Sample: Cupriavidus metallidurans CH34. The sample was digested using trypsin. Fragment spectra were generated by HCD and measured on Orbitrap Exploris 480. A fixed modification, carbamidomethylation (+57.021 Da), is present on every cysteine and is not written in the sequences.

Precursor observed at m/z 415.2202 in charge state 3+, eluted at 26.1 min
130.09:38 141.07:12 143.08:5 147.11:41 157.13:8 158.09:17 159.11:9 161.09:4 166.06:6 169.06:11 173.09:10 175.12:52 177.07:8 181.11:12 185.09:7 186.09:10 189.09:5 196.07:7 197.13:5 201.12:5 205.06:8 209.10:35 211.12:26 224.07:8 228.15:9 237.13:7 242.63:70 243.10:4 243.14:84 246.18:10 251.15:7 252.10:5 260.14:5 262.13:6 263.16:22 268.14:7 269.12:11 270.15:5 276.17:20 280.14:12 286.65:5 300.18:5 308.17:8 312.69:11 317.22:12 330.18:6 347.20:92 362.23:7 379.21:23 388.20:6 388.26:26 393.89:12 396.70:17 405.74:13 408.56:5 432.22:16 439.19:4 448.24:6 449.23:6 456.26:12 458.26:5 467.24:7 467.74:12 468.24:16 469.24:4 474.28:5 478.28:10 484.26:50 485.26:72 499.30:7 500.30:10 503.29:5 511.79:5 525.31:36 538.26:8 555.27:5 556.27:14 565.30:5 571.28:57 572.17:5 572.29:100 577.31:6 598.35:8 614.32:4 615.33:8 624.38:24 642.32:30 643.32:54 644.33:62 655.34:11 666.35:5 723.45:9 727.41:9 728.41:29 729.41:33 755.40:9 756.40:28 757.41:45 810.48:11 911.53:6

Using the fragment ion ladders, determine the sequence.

Precursor at m/z 415.2202 and 3+, hence neutral mass 1242.639 Da.

The y series is read from the C-terminus and starts from water plus a proton (19.018):
y1 147.11: +128.09 = K
y2 246.18: +99.07 = V
y3 317.22: +71.04 = A
y4 388.26: +71.04 = A
y5 525.31: +137.05 = H
y6 624.38: +99.07 = V
y7 723.45: +99.07 = V
y8 810.48: +87.03 = S
y9 911.53: +101.05 = T
MH+ minus the last y ion: 332.12 = a stretch of undetermined residues

Sequence with mass gaps: <gap 332.12>TSVVHAAVK.

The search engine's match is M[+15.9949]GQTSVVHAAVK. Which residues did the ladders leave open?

332.12 Da is M[+15.9949]GQ, whose residues add up to 332.115.
Peptide mass: 1242.639 Da (calculated).

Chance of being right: 99%
Ions assigned: 130.09 y1-NH3, 141.07 b2-CH4SO, 147.11 y1, 159.11 y3^2, 177.07 a2, 205.06 b2, 246.18 y2, 263.16 y5^2, 269.12 b3-CH4SO, 312.69 y6^2, 317.22 y3, 362.23 y7^2, 388.26 y4, 393.89 precursor-CH4SO^3, 405.74 y8^2, 456.26 y9^2, 511.79 y10-NH3^2, 525.31 y5, 556.27 b6-CH4SO, 624.38 y6, 655.34 b7-CH4SO, 723.45 y7, 810.48 y8, 911.53 y9